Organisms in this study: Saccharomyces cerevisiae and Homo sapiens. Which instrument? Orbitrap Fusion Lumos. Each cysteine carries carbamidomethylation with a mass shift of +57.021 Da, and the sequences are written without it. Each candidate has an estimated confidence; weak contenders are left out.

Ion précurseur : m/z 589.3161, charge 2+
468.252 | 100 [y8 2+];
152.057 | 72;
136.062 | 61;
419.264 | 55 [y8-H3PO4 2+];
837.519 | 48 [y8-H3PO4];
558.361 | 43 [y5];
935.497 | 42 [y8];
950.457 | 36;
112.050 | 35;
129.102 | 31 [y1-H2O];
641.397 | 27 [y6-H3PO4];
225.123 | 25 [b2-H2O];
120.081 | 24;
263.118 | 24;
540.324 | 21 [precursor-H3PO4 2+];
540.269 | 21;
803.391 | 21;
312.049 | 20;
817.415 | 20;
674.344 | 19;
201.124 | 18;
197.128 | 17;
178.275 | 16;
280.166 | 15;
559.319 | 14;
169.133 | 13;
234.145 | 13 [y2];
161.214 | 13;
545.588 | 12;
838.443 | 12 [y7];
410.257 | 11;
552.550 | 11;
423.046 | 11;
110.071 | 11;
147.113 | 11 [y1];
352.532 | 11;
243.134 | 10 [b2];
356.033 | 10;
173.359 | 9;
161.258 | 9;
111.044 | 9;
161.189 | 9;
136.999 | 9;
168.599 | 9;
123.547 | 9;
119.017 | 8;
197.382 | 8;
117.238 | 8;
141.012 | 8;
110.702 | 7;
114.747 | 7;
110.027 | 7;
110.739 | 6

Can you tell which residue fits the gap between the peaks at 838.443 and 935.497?
Gap 97.054: proline (P), residue mass 97.053.

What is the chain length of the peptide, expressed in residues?
The peptide has 10 residues.

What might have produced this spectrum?
[+42.0106]-SLPVT[+79.9663]PVKSK
Confidence: 99%

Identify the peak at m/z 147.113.
The ion at m/z 147.113 is y1, corresponding to the last residue (K), charge 1+.

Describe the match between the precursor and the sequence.
Theoretical m/z 589.3150; mass error +1.8 ppm.